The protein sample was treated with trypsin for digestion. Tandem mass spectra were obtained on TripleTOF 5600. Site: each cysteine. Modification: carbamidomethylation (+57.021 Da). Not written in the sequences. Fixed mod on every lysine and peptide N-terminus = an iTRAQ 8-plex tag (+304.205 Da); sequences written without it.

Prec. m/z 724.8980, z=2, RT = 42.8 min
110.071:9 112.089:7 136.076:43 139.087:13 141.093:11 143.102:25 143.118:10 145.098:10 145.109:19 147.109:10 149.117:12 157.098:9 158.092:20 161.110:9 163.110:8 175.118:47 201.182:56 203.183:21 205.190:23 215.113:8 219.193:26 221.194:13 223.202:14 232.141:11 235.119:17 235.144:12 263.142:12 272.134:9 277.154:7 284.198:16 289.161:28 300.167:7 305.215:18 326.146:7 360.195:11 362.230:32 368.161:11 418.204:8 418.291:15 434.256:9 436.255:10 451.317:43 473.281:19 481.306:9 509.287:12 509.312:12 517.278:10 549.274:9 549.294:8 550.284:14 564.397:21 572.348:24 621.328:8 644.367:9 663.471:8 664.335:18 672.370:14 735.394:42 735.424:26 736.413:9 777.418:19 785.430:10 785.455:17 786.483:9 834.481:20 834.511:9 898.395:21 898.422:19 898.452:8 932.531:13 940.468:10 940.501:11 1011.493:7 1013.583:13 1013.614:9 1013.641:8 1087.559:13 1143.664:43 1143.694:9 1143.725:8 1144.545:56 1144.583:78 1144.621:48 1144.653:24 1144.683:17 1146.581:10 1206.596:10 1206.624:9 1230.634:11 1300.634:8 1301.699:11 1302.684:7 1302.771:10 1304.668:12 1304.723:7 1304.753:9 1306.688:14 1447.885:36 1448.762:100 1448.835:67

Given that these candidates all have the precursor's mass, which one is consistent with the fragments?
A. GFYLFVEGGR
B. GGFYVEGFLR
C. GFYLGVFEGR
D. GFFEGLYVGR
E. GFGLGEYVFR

Pick A, GFYLFVEGGR. For the b and y ions, the match counts are 14 for A, 4 for B, 10 for C, 6 for D and 5 for E.

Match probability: 90%
Fragment ions: Imm-R-NH3 (112.089), Imm-Y (136.076), y1-NH3 (158.092), y1 (175.118), y2-NH3 (215.113), y2 (232.141), y3-NH3 (272.134), y3 (289.161), cleaved tag (305.215), b1 (362.230), y4 (418.204), a2 (481.306), b2 (509.312), y5 (517.278), a3 (644.367), y6 (664.335), b3 (672.370), y7 (777.418), b4 (785.455), b5 (932.531), y8 (940.501), b6-H2O (1013.583), y9 (1087.559)